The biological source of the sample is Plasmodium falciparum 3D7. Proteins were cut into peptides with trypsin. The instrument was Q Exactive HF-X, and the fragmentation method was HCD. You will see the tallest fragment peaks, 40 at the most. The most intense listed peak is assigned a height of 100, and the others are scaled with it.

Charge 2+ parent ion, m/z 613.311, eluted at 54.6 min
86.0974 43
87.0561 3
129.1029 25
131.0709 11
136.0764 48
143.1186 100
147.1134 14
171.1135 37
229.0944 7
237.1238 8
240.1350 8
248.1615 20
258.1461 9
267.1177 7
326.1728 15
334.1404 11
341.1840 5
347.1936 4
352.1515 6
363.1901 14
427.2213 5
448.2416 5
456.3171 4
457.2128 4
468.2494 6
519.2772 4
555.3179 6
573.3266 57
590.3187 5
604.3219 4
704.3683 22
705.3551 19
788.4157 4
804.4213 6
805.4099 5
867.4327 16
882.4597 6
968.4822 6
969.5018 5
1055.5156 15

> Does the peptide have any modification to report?
No reportable modification.

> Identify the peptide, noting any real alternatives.
GISTYMPIDTK
Probability correct: 90%
Not ruled out: GISTFM[Oxidation]PIDTK (confidence 5%)

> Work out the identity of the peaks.
147.1134 → y1 +K
248.1615 → y2 +T
363.1901 → y3 +D
573.3266 → y5 +PI
704.3683 → y6 +M
867.4327 → y7 +Y
968.4822 → y8 +T
1055.5156 → y9 +S
171.1135 → b2 +GI
258.1461 → b3 +S
129.1029 → y1-H2O
555.3179 → y5-H2O
240.1350 → b3-H2O
341.1840 → b4-H2O
143.1186 → a2
326.1728 → int. PID
334.1404 → int. STY-H2O
352.1515 → int. STY
427.2213 → int. PIDT
457.2128 → int. MPID
86.0974 → immonium L/I
136.0764 → immonium Y

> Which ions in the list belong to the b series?
b2 and b3.

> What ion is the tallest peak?
The peak at m/z 143.1186 belongs to a2, i.e. the first 2 residues (GI), charge 1+, minus CO.

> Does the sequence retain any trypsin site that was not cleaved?
No site was missed.